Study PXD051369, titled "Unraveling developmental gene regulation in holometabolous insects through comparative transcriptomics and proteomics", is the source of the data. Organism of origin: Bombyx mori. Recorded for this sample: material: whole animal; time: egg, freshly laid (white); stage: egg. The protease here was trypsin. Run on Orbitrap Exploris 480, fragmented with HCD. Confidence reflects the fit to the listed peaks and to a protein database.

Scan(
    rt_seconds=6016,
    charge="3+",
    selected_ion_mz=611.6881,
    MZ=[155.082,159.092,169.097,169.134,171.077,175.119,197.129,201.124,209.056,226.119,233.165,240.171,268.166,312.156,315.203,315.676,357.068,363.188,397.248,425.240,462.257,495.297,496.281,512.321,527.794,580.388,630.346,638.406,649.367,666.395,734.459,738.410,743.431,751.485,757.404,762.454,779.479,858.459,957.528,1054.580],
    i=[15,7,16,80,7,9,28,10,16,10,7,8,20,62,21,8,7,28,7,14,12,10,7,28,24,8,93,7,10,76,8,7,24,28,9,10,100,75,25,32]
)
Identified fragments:
m/z 363.188: y3
m/z 462.257: y4
m/z 630.346: y6
m/z 315.676: y6^2+
m/z 743.431: y7
m/z 858.459: y8
m/z 957.528: y9
m/z 1054.580: y10
m/z 527.794: y10^2+
m/z 512.321: b5
m/z 666.395: b7
m/z 779.479: b8
m/z 169.097: b2-NH3
m/z 268.166: b3-NH3
m/z 495.297: b5-NH3
m/z 649.367: b7-NH3
m/z 762.454: b8-NH3
m/z 751.485: a8
m/z 155.082: internal PG
m/z 169.134: internal PV-CO
m/z 197.129: internal PV
m/z 312.156: internal PVD
m/z 425.240: internal IPVD
Putative peptide: KGVNLPGIPVDLPAVSEK (99%)
Residues whose order the peaks leave open: K1-L5, P6-G7, P13-A14, S16-K18